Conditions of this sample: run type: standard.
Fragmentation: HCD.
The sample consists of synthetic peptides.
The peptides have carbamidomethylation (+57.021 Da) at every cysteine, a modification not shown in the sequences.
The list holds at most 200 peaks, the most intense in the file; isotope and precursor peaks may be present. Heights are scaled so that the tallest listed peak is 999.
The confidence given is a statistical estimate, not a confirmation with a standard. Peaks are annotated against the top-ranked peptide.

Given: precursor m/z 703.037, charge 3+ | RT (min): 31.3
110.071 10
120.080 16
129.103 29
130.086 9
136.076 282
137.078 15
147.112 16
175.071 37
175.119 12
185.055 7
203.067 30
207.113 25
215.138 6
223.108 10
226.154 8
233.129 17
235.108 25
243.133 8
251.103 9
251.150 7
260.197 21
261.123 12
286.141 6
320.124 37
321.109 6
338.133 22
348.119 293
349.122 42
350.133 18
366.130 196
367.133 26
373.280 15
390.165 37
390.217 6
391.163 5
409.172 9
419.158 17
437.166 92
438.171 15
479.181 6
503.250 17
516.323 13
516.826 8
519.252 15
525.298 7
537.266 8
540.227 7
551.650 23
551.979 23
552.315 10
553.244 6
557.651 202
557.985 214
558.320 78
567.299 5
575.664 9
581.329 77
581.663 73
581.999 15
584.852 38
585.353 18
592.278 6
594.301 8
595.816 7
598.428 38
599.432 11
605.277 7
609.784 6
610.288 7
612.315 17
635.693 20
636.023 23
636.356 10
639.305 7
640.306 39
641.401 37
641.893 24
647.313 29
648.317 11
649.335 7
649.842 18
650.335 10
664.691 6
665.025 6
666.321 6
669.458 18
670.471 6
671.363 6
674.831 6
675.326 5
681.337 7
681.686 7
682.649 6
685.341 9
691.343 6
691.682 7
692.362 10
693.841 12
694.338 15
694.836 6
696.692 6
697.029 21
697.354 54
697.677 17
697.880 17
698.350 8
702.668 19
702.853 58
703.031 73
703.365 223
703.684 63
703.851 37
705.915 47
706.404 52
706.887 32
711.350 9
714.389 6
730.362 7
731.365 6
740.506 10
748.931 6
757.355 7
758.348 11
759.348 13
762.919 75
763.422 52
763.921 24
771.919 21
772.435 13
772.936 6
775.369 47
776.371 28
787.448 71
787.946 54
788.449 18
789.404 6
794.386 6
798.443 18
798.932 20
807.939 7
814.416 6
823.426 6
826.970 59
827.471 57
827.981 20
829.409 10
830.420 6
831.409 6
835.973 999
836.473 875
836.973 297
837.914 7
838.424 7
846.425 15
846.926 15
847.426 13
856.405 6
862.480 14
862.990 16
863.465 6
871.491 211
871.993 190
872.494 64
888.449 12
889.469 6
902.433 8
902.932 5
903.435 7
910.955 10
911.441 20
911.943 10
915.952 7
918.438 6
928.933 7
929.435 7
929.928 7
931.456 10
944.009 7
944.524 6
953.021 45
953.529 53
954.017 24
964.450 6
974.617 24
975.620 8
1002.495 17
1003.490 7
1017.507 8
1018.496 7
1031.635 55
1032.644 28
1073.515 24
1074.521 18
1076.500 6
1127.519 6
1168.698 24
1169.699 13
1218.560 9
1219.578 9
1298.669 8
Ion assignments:
y1+ 147.112
y2+ 260.197
y3+ 373.280
y5+ 598.428
y6+ 669.458
y7+ 740.506
y9+ 974.617
y10+ 1031.635
y10++ 516.323
y11+ 1168.698
y11++ 584.852
y12++ 641.401
y13++ 705.915
y14++ 787.448
y15++ 835.973
y16++ 871.491
y16+++ 581.329
y17++ 953.021
y18+++ 664.691
b2+ 203.067
b3+ 366.130
b4+ 437.166
y1-H2O+ 129.103
y1-NH3+ 130.086
y15-H2O++ 826.970
y16-H2O++ 862.480
y17-H2O++ 944.009
b2-H2O+ 185.055
b3-H2O+ 348.119
b4-H2O+ 419.158
b17-NH3++ 915.952
a2+ 175.071
a3+ 338.133
a4+ 409.172
precursor-H2O+++ 697.029
precursor-NH3+++ 697.354
internal YA-CO 207.113
internal EL-CO 215.138
internal SY-CO 223.108
internal PK 226.154
internal PY-CO 233.129
internal YA 235.108
internal EL 243.133
internal SY 251.103
internal LH 251.150
internal PY 261.123
internal PYE 390.165
internal PYEL 503.250
internal PYELH 640.306
imm. H 110.071
imm. Y 136.076
imm. Y M+1 137.078
b3-H2O+ M+1 349.122
b3+ M+1 367.133
b4+ M+1 438.171
y10++ M+1 516.826
y16+++ M+1 581.663
y16+++ M+2 581.999
y11++ M+1 585.353
y5+ M+1 599.432
y18+++ M+1 665.025
y14++ M+1 787.946
y14++ M+2 788.449
y15-H2O++ M+1 827.471
y15++ M+1 836.473
y15++ M+2 836.973
y16++ M+1 871.993
y16++ M+2 872.494
y17++ M+1 953.529
y9+ M+1 975.620
y10+ M+1 1032.644
y11+ M+1 1169.699
Possible sequences: {"DSYAPYELHGPHAAPKLLK": "high, 99%"}
Formula: C98H147N25O27; Residues whose order the peaks leave open: P11-H12, P15-K16